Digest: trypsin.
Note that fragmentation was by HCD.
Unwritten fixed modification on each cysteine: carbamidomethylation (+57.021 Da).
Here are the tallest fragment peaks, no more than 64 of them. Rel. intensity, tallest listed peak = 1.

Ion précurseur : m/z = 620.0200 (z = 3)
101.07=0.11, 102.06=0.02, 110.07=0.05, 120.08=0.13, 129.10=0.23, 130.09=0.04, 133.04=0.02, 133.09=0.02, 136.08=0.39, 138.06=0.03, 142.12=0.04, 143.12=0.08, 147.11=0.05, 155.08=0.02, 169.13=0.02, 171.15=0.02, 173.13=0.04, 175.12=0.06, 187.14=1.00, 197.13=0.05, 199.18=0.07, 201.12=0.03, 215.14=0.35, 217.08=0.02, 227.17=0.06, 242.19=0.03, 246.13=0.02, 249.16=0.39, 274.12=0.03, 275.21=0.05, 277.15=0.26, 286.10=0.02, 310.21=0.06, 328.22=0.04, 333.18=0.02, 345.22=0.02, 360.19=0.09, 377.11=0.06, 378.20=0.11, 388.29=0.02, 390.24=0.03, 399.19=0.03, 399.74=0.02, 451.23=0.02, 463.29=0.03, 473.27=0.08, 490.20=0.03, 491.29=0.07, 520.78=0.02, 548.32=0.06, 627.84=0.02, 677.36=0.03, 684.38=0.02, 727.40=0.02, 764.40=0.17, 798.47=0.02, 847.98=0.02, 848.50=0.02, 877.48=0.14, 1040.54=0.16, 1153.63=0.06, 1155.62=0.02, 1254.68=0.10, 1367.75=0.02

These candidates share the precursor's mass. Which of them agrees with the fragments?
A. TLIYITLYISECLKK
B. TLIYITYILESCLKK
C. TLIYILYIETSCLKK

Answer: A

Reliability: 0.99
Peak assignments: immonium E at 102.06; y1-H2O at 129.10; y1-NH3 at 130.09; immonium C(cam) at 133.04; immonium Y at 136.08; y1 at 147.11; int. IS-CO at 173.13; a2 at 187.14; b2-H2O at 197.13; int. LI-CO at 199.18; int. IS at 201.12; b2 at 215.14; int. SE at 217.08; int. LI at 227.17; int. LK at 242.19; int. CL-CO at 246.13; int. IY-CO at 249.16; int. CL at 274.12; y2 at 275.21; int. IY at 277.15; b3-H2O at 310.21; b3 at 328.22; int. YIT-H2O at 360.19; int. SEC at 377.11; int. YIT at 378.20; y3 at 388.29; int. LIY at 390.24; a4 at 463.29; b4-H2O at 473.27; int. ISEC at 490.20; b4 at 491.29; y8++ at 520.78; y4 at 548.32; y10++ at 627.84; y5 at 677.36; y11++ at 684.38; y6 at 764.40; y7 at 877.48; y8 at 1040.54; y9 at 1153.63; y10 at 1254.68; y11 at 1367.75